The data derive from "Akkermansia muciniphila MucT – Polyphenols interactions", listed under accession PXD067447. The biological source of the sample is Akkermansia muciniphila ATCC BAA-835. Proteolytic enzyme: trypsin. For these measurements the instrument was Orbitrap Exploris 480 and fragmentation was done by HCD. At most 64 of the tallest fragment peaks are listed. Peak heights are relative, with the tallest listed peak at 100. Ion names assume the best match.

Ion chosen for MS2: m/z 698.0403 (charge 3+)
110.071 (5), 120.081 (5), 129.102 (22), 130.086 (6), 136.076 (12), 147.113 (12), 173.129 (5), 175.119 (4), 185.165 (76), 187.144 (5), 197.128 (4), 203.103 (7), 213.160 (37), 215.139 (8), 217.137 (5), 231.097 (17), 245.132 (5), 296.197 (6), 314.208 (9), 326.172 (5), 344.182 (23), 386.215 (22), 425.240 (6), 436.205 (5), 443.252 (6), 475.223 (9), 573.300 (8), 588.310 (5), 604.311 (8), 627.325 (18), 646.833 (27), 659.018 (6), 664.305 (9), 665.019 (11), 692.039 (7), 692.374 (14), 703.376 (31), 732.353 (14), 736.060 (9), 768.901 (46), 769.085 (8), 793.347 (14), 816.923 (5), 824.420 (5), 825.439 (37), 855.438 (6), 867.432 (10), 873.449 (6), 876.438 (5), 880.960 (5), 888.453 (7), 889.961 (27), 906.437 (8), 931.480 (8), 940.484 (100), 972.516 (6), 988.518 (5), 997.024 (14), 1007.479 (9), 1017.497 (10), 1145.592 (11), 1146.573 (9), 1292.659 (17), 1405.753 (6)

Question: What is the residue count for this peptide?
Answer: It has 19 residues.

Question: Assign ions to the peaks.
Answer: 120.081 imm(F) | 129.102 y(1)-H2O | 130.086 y(1)-NH3 | 147.113 y(1) | 185.165 a(2) | 187.144 internal-LT-CO | 197.128 internal-LT-H2O | 203.103 internal-TE-CO | 213.160 b(2) | 215.139 internal-LT | 217.137 internal-LM-CO | 231.097 internal-TE | 245.132 internal-LM | 296.197 b(3)-H2O | 314.208 b(3) | 326.172 internal-LTE-H2O | 344.182 internal-LTE | 425.240 b(4)-H2O | 436.205 y(4) | 443.252 b(4) | 475.223 internal-TELM | 573.300 y(11)++ | 627.325 y(17)+++ | 646.833 y(12)++ | 665.019 y(18)+++ | 692.039 precursor-H2O+++ | 692.374 precursor-NH3+++ | 703.376 y(13)++ | 732.353 y(8) | 768.901 y(14)++ | 816.923 y(15)-NH3++ | 825.439 y(15)++ | 880.960 y(16)-H2O++ | 888.453 y(9) | 889.961 y(16)++ | 931.480 y(17)-H2O++ | 940.484 y(17)++ | 988.518 y(18)-NH3++ | 997.024 y(18)++ | 1017.497 y(10) | 1145.592 y(11) | 1292.659 y(12) | 1405.753 y(13)

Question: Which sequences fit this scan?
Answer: VLTELMIFKERPGAASSDK
Reliability: very high
Lower-ranked matches: n/a